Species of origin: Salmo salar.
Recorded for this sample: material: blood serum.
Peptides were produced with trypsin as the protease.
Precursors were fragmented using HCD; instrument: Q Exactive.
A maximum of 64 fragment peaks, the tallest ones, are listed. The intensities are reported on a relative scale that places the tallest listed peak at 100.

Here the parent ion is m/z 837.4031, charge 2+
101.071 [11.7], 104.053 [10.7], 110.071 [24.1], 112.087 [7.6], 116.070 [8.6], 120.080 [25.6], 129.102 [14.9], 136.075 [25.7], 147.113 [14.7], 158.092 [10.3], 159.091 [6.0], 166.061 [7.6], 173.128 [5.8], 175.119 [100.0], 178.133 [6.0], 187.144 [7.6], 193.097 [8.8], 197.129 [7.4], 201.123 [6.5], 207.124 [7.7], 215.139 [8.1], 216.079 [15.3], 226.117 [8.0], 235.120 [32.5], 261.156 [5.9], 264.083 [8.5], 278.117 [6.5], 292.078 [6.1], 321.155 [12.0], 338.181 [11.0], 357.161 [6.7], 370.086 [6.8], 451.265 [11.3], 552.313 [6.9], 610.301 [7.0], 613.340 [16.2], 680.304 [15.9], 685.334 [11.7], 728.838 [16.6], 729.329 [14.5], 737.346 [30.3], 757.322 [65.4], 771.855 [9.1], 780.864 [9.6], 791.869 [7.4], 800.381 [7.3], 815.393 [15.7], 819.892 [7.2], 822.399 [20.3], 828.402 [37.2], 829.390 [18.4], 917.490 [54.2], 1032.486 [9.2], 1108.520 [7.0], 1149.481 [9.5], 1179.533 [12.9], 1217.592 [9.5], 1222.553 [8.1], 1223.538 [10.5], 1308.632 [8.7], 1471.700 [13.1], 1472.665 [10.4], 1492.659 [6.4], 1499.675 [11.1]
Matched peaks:
* 175.12 = y1
* 757.32 = b7
* 917.49 = y7
* 828.40 = p-H2O²⁺
* 235.12 = internal PH
* 737.35 = y12²⁺
* 136.08 = imm. Y
* 120.08 = imm. F
* 110.07 = imm. H
* 728.84 = y12-NH3²⁺
* 680.30 = y11-NH3²⁺
* 729.33 = a7
* 321.16 = y2-NH3
* 451.27 = y3
* 338.18 = y2
* 1223.54 = b11
* 158.09 = y1-NH3
* 780.86 = y13²⁺
* 771.86 = y13-H2O²⁺
* 1222.55 = y10-NH3
* 215.14 = internal TL
* 207.12 = internal PH-CO
* 112.09 = imm. R-NH3
* 187.14 = internal TL-CO
* 197.13 = internal TL-H2O
* 552.31 = y4
* 201.12 = b2
* 173.13 = a2
Candidates, best first: {"LSPHNADFAFTLYR and a sodium ion in place of a proton (+21.982 Da), position not fixed by the fragments": 0.90}
Protein match: Alpha-1-antitrypsin homolog (LOC106608112, A0A1S3SAE4)
Location: 59-72
Protein's organism: Salmo salar
Precursor neutral mass: 1672.792 Da